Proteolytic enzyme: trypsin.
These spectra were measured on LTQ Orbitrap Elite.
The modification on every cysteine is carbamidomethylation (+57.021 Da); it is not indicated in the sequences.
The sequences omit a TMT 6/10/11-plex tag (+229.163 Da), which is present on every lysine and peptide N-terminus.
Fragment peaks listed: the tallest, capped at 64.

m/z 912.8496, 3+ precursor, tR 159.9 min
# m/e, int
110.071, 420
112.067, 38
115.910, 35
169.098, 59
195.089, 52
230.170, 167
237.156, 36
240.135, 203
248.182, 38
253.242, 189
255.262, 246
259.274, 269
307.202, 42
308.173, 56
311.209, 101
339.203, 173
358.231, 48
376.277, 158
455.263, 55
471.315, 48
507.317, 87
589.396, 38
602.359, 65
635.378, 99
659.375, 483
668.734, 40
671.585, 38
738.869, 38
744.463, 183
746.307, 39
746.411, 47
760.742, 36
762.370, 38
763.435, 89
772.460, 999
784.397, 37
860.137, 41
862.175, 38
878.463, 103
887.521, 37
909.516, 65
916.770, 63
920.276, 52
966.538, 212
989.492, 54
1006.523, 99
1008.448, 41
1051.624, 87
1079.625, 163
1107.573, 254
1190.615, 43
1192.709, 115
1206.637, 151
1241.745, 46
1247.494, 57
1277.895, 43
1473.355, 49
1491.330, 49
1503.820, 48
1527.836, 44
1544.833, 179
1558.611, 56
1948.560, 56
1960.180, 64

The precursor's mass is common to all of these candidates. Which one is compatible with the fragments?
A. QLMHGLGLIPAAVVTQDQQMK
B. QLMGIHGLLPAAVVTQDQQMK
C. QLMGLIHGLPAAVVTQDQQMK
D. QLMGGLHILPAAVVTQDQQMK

QLMGIHGLLPAAVVTQDQQMK, choice B. Matched b and y ions: 17 for A, 19 for B, 16 for C and 16 for D.

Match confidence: 99%
Peak annotations:
y1 +K: 376.277
y2 +M: 507.317
y3 +Q: 635.378
y4 +Q: 763.435
y5 +D: 878.463
y6 +Q: 1006.523
y7 +T: 1107.573
y8 +V: 1206.637
y12: 1544.833
b1 +Q: 358.231
b2 +L: 471.315
b3 +M: 602.359
b4 +G: 659.375
b5 +I: 772.460
b6 +H: 909.516
b6++: 455.263
b7 +G: 966.538
b8 +L: 1079.625
b9 +L: 1192.709
y4-NH3: 746.411
y6-NH3: 989.492
a5: 744.463
a8: 1051.624
internal-PA: 169.098
internal-HG: 195.089
internal-PAA: 240.135
internal-GIH: 308.173
internal-PAAV: 339.203
immonium H: 110.071
intact tag: 230.170